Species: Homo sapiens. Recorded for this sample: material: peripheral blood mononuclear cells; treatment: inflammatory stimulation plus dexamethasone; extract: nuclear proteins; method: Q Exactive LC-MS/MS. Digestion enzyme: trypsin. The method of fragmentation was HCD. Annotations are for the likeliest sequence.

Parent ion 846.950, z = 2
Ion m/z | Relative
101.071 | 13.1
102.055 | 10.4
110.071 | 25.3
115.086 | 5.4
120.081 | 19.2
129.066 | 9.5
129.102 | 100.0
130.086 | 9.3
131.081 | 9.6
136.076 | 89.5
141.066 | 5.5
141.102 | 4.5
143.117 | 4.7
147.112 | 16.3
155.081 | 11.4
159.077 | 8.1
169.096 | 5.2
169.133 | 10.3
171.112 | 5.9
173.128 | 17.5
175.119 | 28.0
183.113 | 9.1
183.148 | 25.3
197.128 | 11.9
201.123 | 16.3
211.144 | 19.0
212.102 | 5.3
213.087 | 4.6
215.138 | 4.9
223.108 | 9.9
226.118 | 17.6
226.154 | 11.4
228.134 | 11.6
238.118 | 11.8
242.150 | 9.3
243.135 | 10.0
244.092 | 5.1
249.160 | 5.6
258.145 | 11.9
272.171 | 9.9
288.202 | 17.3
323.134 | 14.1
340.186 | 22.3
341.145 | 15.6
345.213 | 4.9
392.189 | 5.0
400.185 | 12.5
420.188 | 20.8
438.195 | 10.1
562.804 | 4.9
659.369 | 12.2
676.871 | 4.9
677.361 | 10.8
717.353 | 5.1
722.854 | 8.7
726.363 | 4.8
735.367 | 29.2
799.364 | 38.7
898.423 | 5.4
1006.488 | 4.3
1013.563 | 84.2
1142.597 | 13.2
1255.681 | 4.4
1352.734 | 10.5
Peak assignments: y1 +R (175.119), y2 +L (288.202), y5 +LEE (659.369), y8 +PKE (1013.563), y9 +E (1142.597), y10 +L (1255.681), y11 +P (1352.734), y11 2+ (676.871), b4 (341.145), b5 +P (438.195), y9-H2O 2+ (562.804), b4-H2O (323.134), b5-H2O (420.188), a2 (155.081), a3 (226.118), int. PLE (340.186), int. PKELEE (726.363), immonium Q (101.071), immonium E (102.055)
Leading candidate: (-17.03)-QAASPLEPKELEELR (prob. 90%)
From protein: Nuclear mitotic apparatus protein 1 (NUMA1, Q14980)
Order not shown by the fragments: Q1-S4, P8-E10, L11-E13